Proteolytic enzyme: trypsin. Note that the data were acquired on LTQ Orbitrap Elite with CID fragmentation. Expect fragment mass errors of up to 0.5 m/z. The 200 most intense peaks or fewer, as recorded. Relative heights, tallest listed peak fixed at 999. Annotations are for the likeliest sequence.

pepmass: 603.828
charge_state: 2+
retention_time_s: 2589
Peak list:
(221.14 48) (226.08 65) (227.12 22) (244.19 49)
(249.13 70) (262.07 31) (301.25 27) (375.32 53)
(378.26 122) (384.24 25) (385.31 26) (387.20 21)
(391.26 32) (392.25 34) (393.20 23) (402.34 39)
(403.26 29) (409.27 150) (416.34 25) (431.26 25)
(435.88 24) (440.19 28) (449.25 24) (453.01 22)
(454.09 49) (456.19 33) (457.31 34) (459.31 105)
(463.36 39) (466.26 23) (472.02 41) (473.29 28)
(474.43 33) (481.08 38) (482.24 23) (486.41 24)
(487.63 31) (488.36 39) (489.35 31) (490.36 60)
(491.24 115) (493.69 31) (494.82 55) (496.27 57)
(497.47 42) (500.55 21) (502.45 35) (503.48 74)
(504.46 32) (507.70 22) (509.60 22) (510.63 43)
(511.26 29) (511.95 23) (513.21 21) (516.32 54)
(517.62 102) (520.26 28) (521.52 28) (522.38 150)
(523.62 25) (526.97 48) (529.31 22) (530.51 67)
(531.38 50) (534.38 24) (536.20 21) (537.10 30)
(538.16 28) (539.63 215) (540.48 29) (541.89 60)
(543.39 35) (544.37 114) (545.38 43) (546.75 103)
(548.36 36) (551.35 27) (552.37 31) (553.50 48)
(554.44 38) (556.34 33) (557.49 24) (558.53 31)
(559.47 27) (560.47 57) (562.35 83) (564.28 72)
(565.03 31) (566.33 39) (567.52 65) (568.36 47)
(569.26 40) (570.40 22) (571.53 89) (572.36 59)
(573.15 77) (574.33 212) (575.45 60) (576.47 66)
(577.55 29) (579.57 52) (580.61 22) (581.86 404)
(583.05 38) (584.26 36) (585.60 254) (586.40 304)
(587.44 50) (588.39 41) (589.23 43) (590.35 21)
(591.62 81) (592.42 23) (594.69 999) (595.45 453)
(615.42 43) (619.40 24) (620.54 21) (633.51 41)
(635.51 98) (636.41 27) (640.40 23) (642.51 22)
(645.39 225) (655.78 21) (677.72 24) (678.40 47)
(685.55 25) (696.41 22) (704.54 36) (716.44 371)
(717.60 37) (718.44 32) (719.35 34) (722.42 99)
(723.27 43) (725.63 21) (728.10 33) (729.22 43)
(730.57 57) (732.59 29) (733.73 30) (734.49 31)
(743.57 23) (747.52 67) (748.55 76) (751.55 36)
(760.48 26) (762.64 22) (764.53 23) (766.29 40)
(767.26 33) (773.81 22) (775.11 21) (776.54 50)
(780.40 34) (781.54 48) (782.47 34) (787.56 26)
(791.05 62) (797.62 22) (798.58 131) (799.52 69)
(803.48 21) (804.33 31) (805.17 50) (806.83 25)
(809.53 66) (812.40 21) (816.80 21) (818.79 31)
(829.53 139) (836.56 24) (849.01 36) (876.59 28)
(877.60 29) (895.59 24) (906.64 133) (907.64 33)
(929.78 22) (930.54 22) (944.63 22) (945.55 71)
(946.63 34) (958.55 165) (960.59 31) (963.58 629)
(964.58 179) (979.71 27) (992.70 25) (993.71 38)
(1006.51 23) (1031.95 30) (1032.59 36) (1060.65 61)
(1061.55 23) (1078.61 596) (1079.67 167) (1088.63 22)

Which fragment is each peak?
301.25 (b3) | 409.27 (y3) | 522.38 (y4) | 544.37 (a6) | 594.69 (prec-H2O++) | 635.51 (y5) | 636.41 (y5 isotope) | 722.42 (y6) | 723.27 (y6 isotope) | 798.58 (b8) | 799.52 (b8 isotope) | 809.53 (y7) | 906.64 (y8) | 907.64 (y8 isotope) | 963.58 (y9) | 964.58 (y9 isotope) | 1032.59 (b10) | 1078.61 (y10) | 1079.67 (y10 isotope)

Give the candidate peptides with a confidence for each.
KDGPSSLIFSR
Probability correct: 99%
Next best: none close

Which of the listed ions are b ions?
b3, b8 and b10.

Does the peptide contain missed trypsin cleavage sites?
1 altogether: after K1.

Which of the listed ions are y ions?
y3, y4, y5, y6, y7, y8, y9 and y10.

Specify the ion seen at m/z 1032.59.
You are looking at b10 at m/z 1032.59, which corresponds to the first 10 residues (KDGPSSLIFS), charge 1+.